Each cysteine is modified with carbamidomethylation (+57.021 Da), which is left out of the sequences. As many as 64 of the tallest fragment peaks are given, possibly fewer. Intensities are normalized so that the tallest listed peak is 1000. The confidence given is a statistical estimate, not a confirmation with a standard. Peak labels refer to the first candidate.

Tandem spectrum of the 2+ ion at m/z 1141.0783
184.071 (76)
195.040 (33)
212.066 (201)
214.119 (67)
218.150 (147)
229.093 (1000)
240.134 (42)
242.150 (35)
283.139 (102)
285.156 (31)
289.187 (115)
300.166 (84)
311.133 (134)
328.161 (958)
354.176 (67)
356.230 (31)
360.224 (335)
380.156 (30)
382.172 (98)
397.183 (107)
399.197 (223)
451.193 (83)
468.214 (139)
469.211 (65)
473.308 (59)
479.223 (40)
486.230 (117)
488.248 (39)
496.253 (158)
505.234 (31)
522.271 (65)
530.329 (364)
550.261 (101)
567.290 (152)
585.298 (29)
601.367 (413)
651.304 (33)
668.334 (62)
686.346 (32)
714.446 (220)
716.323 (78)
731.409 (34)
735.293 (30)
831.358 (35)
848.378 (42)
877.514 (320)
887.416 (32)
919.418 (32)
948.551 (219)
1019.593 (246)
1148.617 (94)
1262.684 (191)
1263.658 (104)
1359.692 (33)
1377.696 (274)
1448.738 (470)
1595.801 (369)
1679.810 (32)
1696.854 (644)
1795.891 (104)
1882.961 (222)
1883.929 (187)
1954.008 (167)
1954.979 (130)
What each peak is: y(2) +AK at 218.15 | y(3) +A at 289.19 | y(4) +A at 360.22 | y(5) +I at 473.31 | y(6) +G at 530.33 | y(7) +A at 601.37 | y(8) +L at 714.45 | y(9) +Y at 877.51 | y(10) +A at 948.55 | y(11) +A at 1019.59 | y(13) +NE at 1262.68 | y(14) +D at 1377.70 | y(15) +A at 1448.74 | y(16) +F at 1595.80 | y(17) +T at 1696.85 | y(19) +SV at 1882.96 | b(2) +NN at 229.09 | b(3) +V at 328.16 | b(4) +A at 399.20 | b(5) +S at 486.23 | b(6) +V at 585.30 | b(7) +T at 686.35 | y(14)-H2O at 1359.69 | b(2)-NH3 at 212.07 | b(3)-NH3 at 311.13 | b(4)-NH3 at 382.17 | b(6)-H2O at 567.29 | b(7)-H2O at 668.33 | a(3) at 300.17 | int(NV) at 214.12 | int(LAG) at 242.15 | int(NVA) at 285.16
First choice: NNVASVTFADNEAAYLAGIAAAK
Conf.: 0.99
Formula: C100H157N27O34
Theoretical neutral mass: 2280.1386 Da
Mass error: +1.5 ppm
Backbone bonds with an ion: 19 of 22
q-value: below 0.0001
Protein's organism: Streptococcus mutans
Observed mass: 2280.142 Da
Order not fixed by the main ion series: N11-E12, A22-K23

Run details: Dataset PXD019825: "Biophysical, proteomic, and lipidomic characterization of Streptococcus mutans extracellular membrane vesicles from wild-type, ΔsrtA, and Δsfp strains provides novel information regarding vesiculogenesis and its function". Source organism: Streptococcus mutans serotype C. Enzymatic digestion was performed using trypsin. Note that the instrument was Q Exactive HF.